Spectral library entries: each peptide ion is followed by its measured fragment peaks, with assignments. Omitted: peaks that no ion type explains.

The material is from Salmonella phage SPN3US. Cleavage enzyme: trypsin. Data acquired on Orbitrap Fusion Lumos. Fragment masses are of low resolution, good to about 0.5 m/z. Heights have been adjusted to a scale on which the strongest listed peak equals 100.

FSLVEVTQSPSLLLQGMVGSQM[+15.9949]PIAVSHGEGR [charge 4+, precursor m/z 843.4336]
120.1;21 "immonium F"
232.2;20 "y2"
235.2;15 "b2"
330.3;38 "b3-H2O"
348.3;21 "b3"
418.3;26 "y4"
429.3;15 "b4-H2O"
447.3;16 "b4"
511.9;33 "y10 2+"
555.3;22 "y5"
558.3;23 "b5-H2O or y16 3+"
576.4;25 "b5"
585.5;22 "y11 2+"
642.3;61 "y6"
643.3;18 "y6 M+1"
649.4;15 "y12 2+"
675.4;31 "b6"
692.9;22 "y13 2+"
721.7;71 "y14 2+"
741.4;36 "y7"
742.3;14 "y7 M+1"
770.9;32 "y15 2+"
812.5;52 "y8"
813.5;14 "y8 M+1"
836.4;23 "y16 2+"
864.9;36 "y17 2+"
929.1;33 "y18 2+"
991.5;20 "b9"
1022.5;100 "y10"
1023.5;48 "y10 M+1"
Estimated confidence: almost certain, 99%

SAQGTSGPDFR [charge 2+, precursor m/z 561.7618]
131.1;47 "a2"
159.1;31 "b2"
175.1;23 "y1"
269.2;12 "b3-H2O"
287.2;13 "b3"
322.2;94 "y2"
344.1;10 "b4"
437.4;8 "y3"
473.8;48 "y9-H2O 2+"
532.4;8 "b6"
534.4;31 "y4"
553.0;57 "precursor-H2O 2+"
591.3;48 "y5"
678.4;55 "y6"
679.3;8 "y6 M+1"
779.4;29 "y7"
818.4;19 "y8-H2O"
836.4;100 "y8"
837.4;13 "y8 M+1"
947.4;19 "y9-NH3"
964.5;17 "y9"
Estimated confidence: almost certain, 99%

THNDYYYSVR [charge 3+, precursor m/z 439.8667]
110.2;7 "immonium H"
136.1;100 "immonium Y"
158.2;4 "y1-NH3"
175.2;18 "y1"
221.2;3 "b2-H2O"
239.2;16 "b2"
257.3;4 "y2-NH3"
274.3;5 "y2"
343.3;4 "y3-H2O"
353.2;4 "b3"
361.3;32 "y3"
362.3;5 "y3 M+1"
468.2;23 "b4"
506.3;5 "y4-H2O"
524.3;45 "y4"
525.3;5 "y4 M+1"
603.3;9 "a5"
631.3;15 "b5"
687.4;10 "y5"
Estimated confidence: almost certain, 99%